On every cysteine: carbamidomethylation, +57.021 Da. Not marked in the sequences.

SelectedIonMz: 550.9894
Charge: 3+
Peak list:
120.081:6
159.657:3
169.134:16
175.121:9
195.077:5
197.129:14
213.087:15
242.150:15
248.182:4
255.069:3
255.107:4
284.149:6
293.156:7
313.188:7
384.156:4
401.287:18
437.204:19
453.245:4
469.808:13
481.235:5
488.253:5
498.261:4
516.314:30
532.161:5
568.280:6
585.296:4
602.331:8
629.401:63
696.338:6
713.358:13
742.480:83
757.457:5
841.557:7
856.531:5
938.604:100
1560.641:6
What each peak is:
169.134: internal PV-28
175.121: y1
197.129: internal PV
242.150: b3
313.188: b4
401.287: y3
469.808: y8(2+)
481.235: b6-17
498.261: b6
516.314: y4
568.280: b7-17
585.296: b7
629.401: y5
696.338: b8-17
713.358: b8
742.480: y6
841.557: y7
938.604: y8
Possible peptides:
- AGLAANSQPVLLDLLR, 0.99
Modified residues: none
Formula: C73H127N21O22
Error: -0.1 ppm
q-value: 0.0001
Order taken from the database: A1-L3, A5-N6

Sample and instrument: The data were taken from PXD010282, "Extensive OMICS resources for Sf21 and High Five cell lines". The study covers Spodoptera frugiperda and Trichoplusia ni. Experimental condition: strain: High Five; material: cells; extract: tryptic peptides, high pH reversed-phase prefractionated; method: MaxQuant Andromeda peak list, HCD FTMS. The sample was digested using trypsin. The software merged each recognised isotope cluster into one peak at charge 1.